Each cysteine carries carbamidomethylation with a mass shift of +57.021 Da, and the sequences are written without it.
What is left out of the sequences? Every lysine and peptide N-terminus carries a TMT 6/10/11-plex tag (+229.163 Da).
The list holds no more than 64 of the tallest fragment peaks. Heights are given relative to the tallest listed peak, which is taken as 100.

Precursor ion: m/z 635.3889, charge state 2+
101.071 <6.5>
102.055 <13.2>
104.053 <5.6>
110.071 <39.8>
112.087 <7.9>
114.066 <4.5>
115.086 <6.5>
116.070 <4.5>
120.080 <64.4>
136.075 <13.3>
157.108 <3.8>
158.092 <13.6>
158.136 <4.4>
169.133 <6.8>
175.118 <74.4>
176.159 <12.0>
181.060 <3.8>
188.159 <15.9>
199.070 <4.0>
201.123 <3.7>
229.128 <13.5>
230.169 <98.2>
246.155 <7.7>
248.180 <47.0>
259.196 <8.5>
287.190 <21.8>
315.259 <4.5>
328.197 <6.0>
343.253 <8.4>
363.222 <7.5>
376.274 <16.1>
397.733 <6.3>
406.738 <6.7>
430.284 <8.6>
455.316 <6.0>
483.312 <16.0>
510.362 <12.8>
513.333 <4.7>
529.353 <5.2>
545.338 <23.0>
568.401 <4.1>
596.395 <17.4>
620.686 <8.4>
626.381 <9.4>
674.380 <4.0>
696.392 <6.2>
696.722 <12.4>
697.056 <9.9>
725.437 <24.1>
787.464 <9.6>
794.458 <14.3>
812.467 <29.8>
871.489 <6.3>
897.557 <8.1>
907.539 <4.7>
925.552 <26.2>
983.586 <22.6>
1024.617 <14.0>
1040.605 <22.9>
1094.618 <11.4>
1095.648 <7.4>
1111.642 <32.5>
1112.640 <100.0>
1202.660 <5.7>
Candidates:
  GPVLESLVAR (confidence 0.99)
Modified residues: only the fixed ones; Mass error: -1.8 ppm; Intensity explained: 49%; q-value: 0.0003; Source protein: U5 small nuclear ribonucleoprotein 200 kDa helicase (NEMVEDRAFT_v1g158557, A7RH22); Position in protein: 625-634; Protein's organism: Nematostella vectensis; Neutral mass: 1268.763 Da; Order not fixed by the main ion series: P2-V3
Labelled peaks: immonium E (102.055); immonium R-17 (112.087); y1-18 (157.108); y1-17 (158.092); y1 (175.118); y2-17 (229.128); whole tag (230.169); y2 (246.155); a1 (259.196); b1 (287.190); y3-17 (328.197); a3 (455.316); b3 (483.312); y5 (545.338); a4 (568.401); b4 (596.395); p-18^2+ (626.381); y6 (674.380); b5 (725.437); y7 (787.464); b6-18 (794.458); b6 (812.467); a7 (897.557); b7-18 (907.539); b7 (925.552); y9 (983.586); b8 (1024.617); b9 (1095.648)

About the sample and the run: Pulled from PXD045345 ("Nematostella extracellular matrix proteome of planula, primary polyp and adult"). Source species: Nematostella vectensis. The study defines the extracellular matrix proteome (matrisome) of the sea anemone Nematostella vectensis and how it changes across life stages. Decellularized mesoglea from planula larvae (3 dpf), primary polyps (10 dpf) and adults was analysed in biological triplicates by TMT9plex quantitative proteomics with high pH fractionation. The sample: material: decellularized mesoglea (extracellular matrix). The peptides come from proteins digested with trypsin. The mass spectrometer was Q Exactive.